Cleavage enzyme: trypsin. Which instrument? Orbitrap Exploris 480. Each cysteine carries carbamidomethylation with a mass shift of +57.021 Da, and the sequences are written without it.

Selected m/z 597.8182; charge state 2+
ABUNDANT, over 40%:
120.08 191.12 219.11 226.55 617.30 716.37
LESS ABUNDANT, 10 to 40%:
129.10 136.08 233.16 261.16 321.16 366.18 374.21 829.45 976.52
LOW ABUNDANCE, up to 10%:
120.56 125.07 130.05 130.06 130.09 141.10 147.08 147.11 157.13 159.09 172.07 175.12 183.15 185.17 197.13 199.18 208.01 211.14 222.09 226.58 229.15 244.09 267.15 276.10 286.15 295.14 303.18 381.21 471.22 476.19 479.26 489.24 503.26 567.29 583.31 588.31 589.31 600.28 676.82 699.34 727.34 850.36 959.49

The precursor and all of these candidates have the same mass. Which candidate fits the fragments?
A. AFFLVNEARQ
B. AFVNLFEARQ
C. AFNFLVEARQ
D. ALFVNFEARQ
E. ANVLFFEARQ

Select A (AFFLVNEARQ). Tally of matched b and y ions: 11 for A, 6 for B, 6 for C, 4 for D and 4 for E.

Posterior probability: 99%
Identified fragments:
mz,ion
120.08,F immonium
130.05,y1-NH3
147.08,y1
191.12,a2
219.11,b2
233.16,int. FL-CO
244.09,int. NE
261.16,int. FL
267.15,int. FF-CO
286.15,y2-NH3
295.14,int. FF
303.18,y2
366.18,b3
374.21,y3
479.26,b4
503.26,y4
589.31,precursor-NH3²⁺
600.28,y5-NH3
617.30,y5
699.34,y6-NH3
716.37,y6
829.45,y7
959.49,y8-NH3
976.52,y8